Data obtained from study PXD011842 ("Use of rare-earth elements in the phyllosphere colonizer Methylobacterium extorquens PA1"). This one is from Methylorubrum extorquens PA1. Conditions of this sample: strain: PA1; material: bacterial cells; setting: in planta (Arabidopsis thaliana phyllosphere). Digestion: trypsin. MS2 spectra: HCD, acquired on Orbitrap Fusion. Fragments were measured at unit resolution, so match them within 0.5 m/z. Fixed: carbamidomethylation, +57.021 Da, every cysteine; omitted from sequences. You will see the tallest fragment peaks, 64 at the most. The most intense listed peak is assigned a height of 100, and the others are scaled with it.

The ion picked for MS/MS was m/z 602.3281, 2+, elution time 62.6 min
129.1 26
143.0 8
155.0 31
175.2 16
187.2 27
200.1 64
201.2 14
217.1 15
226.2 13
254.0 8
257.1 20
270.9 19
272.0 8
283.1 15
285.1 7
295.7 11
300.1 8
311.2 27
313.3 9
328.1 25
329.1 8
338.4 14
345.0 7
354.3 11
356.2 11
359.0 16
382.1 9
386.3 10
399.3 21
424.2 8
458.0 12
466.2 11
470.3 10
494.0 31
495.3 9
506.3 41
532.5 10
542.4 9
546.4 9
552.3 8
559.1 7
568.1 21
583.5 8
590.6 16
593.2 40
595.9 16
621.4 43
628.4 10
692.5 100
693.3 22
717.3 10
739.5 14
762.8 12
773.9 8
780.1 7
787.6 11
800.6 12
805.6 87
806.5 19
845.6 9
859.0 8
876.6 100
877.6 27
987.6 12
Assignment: AGAQALADFAIR
Assignment confidence: near certain, 99%
Modifications: none; Chemical formula: C53H86N16O16; Theoretical neutral mass: 1202.6408 Da; Precursor error: +0.7 ppm; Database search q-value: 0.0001; Taxon: Methylorubrum extorquens; Observed mass: 1202.642 Da; Order taken from the database: A1-G2, A10-I11
Peak assignments: 129.1 (b2); 175.2 (y1); 200.1 (b3); 300.1 (a4); 311.2 (b4-NH3); 328.1 (b4); 399.3 (b5); 495.3 (b6-NH3); 506.3 (y4); 583.5 (b7); 593.2 (prec-H2O++); 621.4 (y5); 692.5 (y6); 693.3 (y6 iso1); 805.6 (y7); 806.5 (y7 iso1); 845.6 (b9); 876.6 (y8); 877.6 (y8 iso1); 987.6 (y9-NH3)